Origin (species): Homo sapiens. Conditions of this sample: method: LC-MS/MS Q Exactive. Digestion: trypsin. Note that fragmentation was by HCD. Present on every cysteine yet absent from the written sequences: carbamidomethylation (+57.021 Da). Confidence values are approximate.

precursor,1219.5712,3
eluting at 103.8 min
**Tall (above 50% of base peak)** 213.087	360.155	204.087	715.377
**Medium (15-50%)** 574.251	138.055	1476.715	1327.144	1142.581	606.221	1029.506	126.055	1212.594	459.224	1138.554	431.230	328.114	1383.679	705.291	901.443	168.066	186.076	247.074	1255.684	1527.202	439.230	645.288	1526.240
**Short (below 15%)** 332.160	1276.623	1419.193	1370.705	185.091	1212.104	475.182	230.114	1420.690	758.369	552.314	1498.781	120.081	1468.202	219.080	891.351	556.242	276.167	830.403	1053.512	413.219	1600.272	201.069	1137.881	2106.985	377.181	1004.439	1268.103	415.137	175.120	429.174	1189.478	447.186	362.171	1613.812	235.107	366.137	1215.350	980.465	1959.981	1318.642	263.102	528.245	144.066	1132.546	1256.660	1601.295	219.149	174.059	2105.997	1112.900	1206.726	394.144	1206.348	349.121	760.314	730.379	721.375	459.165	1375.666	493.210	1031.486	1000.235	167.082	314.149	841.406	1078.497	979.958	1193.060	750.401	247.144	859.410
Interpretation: MDPDFVDALTEFGIFSEEDKDIIQADYLYTR, very high
Formula: C165H242N36O56S
Calculated mass: 3655.6916 Da
Mass error: +0.0 ppm
Explained intensity: 65%
Measured neutral mass: 3655.692 Da
Stretches of unproven order: M1-D2, P3-F5, G13-I14, S16-E18
Ion assignments: Imm-F at 120.08; y1+ at 175.12; internal DP-CO at 185.09; internal DP at 213.09; a2+ at 219.08; internal FV-CO at 219.15; internal FS at 235.11; b2+ at 247.07; internal FV at 247.14; internal DF at 263.10; y2+ at 276.17; internal DPD at 328.11; internal PDF at 360.16; internal DFV at 362.17; y3+ at 439.23; internal PDFV at 459.22; internal DPDF at 475.18; y4+ at 552.31; internal PDFVD at 574.25; b5+ at 606.22; internal PDFVDA at 645.29; b6+ at 705.29; y5+ at 715.38; y6+ at 830.40; b8+ at 891.35; y7+ at 901.44; y16++ at 979.96; y16++ iso1 at 980.47; b9+ at 1004.44; y8+ at 1029.51; y17++ at 1053.51; y19++ at 1138.55; y9+ at 1142.58; y20++ at 1212.10; y10+ at 1255.68; y21-NH3++ at 1268.10; y21++ at 1276.62; y22-NH3++ at 1318.64; y22++ at 1327.14; y11+ at 1370.71; y23++ at 1383.68; y24++ at 1419.19; y25-NH3++ at 1468.20; y25++ at 1476.72; y12+ at 1498.78; y26++ at 1526.24; y13+ at 1613.81; y17+ at 2106.00; y17+ iso1 at 2106.99